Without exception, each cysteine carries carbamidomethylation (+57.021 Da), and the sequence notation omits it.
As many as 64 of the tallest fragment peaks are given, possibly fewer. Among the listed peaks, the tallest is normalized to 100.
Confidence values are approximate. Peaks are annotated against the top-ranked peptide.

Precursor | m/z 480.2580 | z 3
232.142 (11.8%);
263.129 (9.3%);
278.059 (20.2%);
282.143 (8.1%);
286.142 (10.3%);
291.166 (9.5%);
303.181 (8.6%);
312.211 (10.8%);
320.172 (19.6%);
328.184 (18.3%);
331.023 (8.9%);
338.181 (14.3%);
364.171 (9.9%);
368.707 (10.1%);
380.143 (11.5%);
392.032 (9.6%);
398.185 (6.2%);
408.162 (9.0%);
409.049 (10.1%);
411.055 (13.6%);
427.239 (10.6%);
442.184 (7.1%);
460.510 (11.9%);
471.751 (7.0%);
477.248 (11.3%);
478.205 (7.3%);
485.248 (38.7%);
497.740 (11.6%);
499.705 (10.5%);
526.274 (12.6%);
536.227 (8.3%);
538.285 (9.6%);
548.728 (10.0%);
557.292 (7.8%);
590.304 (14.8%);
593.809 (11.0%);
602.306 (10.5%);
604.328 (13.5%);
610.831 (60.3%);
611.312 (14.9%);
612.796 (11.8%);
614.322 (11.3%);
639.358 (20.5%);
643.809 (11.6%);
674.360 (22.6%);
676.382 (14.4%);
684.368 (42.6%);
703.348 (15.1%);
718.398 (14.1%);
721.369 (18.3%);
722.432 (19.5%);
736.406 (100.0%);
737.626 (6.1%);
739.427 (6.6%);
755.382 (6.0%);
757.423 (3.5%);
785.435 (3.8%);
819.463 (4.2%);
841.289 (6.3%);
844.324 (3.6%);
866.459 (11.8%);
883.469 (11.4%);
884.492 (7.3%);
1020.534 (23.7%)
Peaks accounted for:
ion	m/z
y4	526.274
y5 +L	639.358
y6 +P	736.406
y6++	368.707
y7 +F	883.469
y8 +H	1020.534
y10++ +SI	610.831
y11++ +F	684.368
b6	703.348
y7-NH3	866.459
y10-NH3++	602.306
b5-H2O	538.285
internal-SIH-H2O	320.172
internal-SIH	338.181
internal-FSIH	485.248
internal-PLQNH	590.304
Call: AFSIHFPLQNHK
Est. probability: 0.99
Other contenders: none found
PTMs: none | Chemical formula: C68H99N19O16 | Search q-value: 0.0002 | Source protein: Predicted gene, EG630579 (Zfp808, Q6P8L0) | Protein positions: 421-432 | Organism: Mus musculus | Neutral mass: 1437.752 Da | Residues the ladder does not order: S3-I4, Q9-K12

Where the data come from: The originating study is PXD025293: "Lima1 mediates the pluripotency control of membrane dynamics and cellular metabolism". Sample from Mus musculus. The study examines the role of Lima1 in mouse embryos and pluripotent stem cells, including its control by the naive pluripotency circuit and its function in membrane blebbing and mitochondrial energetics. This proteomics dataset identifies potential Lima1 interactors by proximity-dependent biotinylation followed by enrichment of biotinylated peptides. Recorded for this sample: treatment: proximity-dependent biotinylation of Lima1 interactors; extract: anti-biotin antibody enrichment of biotinylated peptides. The peptides result from digestion with trypsin. Data were collected on timsTOF Pro. The peak lists were processed by MaxQuant, which moves fragments of known charge to their 1+ m/z.